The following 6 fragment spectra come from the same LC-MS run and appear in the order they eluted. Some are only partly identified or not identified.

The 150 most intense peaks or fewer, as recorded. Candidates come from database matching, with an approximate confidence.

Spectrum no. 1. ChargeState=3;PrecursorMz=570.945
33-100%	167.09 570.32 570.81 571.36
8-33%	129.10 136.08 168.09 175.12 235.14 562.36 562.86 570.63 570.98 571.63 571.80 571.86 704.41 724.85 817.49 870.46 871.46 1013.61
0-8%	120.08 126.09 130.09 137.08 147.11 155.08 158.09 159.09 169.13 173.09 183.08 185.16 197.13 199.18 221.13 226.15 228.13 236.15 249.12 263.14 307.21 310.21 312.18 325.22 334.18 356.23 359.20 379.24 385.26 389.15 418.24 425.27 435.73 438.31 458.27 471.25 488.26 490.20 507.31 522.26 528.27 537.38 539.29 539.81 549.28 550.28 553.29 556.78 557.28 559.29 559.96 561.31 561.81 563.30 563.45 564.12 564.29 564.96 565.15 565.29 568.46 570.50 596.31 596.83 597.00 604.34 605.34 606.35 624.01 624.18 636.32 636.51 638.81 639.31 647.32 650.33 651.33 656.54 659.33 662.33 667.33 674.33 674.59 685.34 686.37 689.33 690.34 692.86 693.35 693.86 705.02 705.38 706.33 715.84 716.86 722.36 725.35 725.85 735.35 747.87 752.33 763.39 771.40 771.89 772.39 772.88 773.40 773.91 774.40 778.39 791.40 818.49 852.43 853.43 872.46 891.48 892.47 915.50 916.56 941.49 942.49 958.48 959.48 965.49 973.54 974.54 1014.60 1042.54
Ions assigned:
175.12 → y(1)
312.18 → y(2)
425.27 → y(3)
686.37 → y(5)
773.40 → y(6)
870.46 → y(7)
435.73 → y(7)++
941.49 → y(8)
471.25 → y(8)++
1042.54 → y(9)
638.81 → y(11)++
689.33 → y(12)++
724.85 → y(13)++
263.14 → b(2)
334.18 → b(3)
522.26 → b(5)
158.09 → y(1)-NH3
852.43 → y(7)-H2O
853.43 → y(7)-NH3
715.84 → y(13)-H2O++
752.33 → b(7)-H2O
235.14 → a(2)
559.29 → int PSNFL
120.08 → imm(F)
136.08 → imm(Y)
137.08 → imm(Y) M+1
236.15 → a(2) M+1
639.31 → y(11)++ M+1
725.35 → y(13)++ M+1
725.85 → y(13)++ M+2
774.40 → y(6) M+1
871.46 → y(7) M+1
872.46 → y(7) M+2
942.49 → y(8) M+1
Call: YVATSM[Oxidation]TAPSNFLHR (prob. 99%)
Mods: oxidation on M6
Elemental formula: C75H115N21O23S
Theoretical neutral mass: 1709.8195 Da
Backbone bonds with an ion: 12 of 14
Source protein: Inactive hydroxysteroid dehydrogenase-like protein 1 (HSDL1, Q3SXM5)

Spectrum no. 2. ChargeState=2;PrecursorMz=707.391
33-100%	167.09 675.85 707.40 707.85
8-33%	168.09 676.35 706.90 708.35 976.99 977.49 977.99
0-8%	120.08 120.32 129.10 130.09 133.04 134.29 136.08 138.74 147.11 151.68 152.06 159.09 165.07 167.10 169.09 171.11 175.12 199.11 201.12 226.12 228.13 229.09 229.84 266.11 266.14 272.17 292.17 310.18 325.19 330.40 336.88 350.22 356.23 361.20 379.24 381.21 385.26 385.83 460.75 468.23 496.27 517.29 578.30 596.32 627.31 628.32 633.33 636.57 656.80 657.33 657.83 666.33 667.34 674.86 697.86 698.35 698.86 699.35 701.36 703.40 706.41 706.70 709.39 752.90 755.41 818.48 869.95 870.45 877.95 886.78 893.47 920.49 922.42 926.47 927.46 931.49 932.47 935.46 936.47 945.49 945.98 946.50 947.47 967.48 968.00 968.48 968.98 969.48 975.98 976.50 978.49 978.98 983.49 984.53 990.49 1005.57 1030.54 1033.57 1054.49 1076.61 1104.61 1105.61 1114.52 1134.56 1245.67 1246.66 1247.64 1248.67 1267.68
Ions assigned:
147.11 → y(1)
310.18 → y(2)
381.21 → y(3)
818.48 → y(7)
1030.54 → y(9)
228.13 → b(2)
596.32 → b(5)
709.39 → b(6)
920.49 → b(8)
460.75 → b(8)++
1033.57 → b(9)
517.29 → b(9)++
1104.61 → b(10)
1267.68 → b(11)
129.10 → y(1)-H2O
130.09 → y(1)-NH3
292.17 → y(2)-H2O
578.30 → b(5)-H2O
707.40 → precursor++
136.08 → imm(Y)
1105.61 → b(10) M+1
Call: LNRPDLPNLAYK (prob. 80%)

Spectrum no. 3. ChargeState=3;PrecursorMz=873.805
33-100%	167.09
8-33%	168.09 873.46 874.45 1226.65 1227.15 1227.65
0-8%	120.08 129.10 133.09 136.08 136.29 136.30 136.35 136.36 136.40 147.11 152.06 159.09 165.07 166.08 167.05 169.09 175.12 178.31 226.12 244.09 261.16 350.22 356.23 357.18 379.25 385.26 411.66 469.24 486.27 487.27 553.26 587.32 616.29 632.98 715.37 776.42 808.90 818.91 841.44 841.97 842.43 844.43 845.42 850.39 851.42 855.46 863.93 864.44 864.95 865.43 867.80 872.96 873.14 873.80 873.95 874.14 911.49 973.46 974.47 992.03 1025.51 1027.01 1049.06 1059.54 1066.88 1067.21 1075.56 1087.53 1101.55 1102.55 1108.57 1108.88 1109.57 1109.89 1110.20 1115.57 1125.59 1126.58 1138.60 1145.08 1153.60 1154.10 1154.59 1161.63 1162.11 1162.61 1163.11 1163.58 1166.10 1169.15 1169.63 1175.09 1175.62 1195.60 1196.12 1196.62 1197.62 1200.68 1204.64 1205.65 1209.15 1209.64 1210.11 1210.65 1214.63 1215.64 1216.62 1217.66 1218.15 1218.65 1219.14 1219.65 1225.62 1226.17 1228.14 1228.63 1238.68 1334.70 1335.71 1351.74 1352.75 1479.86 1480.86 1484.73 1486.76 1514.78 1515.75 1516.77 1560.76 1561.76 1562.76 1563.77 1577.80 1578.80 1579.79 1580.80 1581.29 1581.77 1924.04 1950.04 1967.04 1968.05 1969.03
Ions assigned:
147.11 → y(1)
261.16 → y(2)
486.27 → y(4)
587.32 → y(5)
715.37 → y(6)
844.43 → y(7)
973.46 → y(8)
1101.55 → y(9)
1214.63 → y(10)
129.10 → y(1)-H2O
469.24 → y(4)-NH3
867.80 → precursor-NH3+++
136.08 → imm(Y)
487.27 → y(4) M+1
974.47 → y(8) M+1
1102.55 → y(9) M+1
1215.64 → y(10) M+1
Call: MATLKDQLIYNLLKEEQTPQNK isolated at M+1 (prob. 55%)

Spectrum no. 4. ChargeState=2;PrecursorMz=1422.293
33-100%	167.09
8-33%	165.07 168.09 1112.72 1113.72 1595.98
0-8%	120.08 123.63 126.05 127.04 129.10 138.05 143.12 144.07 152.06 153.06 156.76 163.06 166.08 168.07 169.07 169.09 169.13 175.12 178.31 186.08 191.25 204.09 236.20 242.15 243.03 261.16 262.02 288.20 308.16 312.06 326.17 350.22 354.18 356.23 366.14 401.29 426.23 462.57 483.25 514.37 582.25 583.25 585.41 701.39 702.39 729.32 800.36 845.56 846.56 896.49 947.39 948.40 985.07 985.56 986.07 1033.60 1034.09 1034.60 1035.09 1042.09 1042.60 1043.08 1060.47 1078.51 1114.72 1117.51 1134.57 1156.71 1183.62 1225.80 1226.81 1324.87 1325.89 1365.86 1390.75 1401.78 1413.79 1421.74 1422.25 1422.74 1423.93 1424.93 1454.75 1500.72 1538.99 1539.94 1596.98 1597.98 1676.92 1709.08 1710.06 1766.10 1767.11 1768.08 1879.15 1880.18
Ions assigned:
175.12 → y(1)
288.20 → y(2)
401.29 → y(3)
514.37 → y(4)
585.41 → y(5)
845.56 → y(7)
1112.72 → y(10)
1225.80 → y(11)
1324.87 → y(12)
1423.93 → y(13)
1595.98 → y(15)
1709.08 → y(16)
1766.10 → y(17)
1879.15 → y(18)
582.25 → b(6)-NH3
729.32 → b(7)-NH3
800.36 → b(8)-NH3
947.39 → b(9)-NH3
1060.47 → b(10)-NH3
1117.51 → b(11)-NH3
1500.72 → b(15)-H2O
143.12 → a(2)
120.08 → imm(F)
583.25 → b(6)-NH3 M+1
846.56 → y(7) M+1
948.40 → b(9)-NH3 M+1
1113.72 → y(10) M+1
1114.72 → y(10) M+2
1226.81 → y(11) M+1
1424.93 → y(13) M+1
1596.98 → y(15) M+1
1597.98 → y(15) M+2
1710.06 → y(16) M+1
1767.11 → y(17) M+1
Call: GLEANNFAM[Oxidation]LGLGDVVIPGIFIALLLR isolated at M+1 (prob. 65%); alternatively GLEANN[Deamidated]FAM[Oxidation]LGLGDVVIPGIFIALLLR (prob. 15%); alternatively GLEAN[Deamidated]NFAM[Oxidation]LGLGDVVIPGIFIALLLR (prob. 10%)
The 1 Da shift has two readings: isotope or deamidation.
Source protein: Signal peptide peptidase (HM13, Q8TCT9)

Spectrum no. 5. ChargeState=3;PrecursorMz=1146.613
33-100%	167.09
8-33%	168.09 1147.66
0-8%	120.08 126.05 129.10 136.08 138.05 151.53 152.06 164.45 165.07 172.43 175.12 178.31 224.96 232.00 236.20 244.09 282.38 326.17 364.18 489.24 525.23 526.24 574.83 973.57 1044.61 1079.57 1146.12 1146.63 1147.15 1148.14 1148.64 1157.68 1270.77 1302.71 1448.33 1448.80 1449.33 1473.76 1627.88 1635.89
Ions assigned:
175.12 → y(1)
973.57 → y(9)
1044.61 → y(10)
1157.68 → y(11)
1270.77 → y(12)
244.09 → b(2)
525.23 → b(5)-NH3
120.08 → imm(F)
136.08 → imm(Y)
526.24 → b(5)-NH3 M+1
Call: QDLNAPDLYIPTMAFITYVLLAGMALGIQKR isolated at M+1 (prob. 45%); alternatively QDLN[Deamidated]APDLYIPTMAFITYVLLAGMALGIQKR (prob. 10%)
The 1 Da shift has two readings: isotope or deamidation.

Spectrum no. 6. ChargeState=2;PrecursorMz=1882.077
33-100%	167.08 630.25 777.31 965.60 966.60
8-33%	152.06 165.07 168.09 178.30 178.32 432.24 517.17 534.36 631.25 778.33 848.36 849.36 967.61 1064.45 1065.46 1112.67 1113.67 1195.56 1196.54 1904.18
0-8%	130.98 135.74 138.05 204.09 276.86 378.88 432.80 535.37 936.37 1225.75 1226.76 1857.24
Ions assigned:
432.24 → y(4)
965.60 → y(9)
1112.67 → y(10)
1225.75 → y(11)
517.17 → b(4)
630.25 → b(5)
777.31 → b(6)
848.36 → b(7)
1064.45 → b(9)-H2O
534.36 → int PPLLI
535.37 → int PPLLI M+1
631.25 → b(5) M+1
849.36 → b(7) M+1
966.60 → y(9) M+1
967.61 → y(9) M+2
1065.46 → b(9)-H2O M+1
1113.67 → y(10) M+1
1226.76 → y(11) M+1
Call: [Formyl]-MNENLFASFIAPTILGLPAAVLIILFPPLLIPTSK (prob. 40%)

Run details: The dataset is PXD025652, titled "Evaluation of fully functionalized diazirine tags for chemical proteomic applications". Sample source (organism): Homo sapiens. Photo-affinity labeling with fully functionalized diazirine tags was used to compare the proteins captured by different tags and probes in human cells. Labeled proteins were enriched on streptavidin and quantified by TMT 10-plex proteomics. Peptides were generated by digestion with trypsin. The instrument was Orbitrap Fusion Lumos, and the fragmentation method was HCD.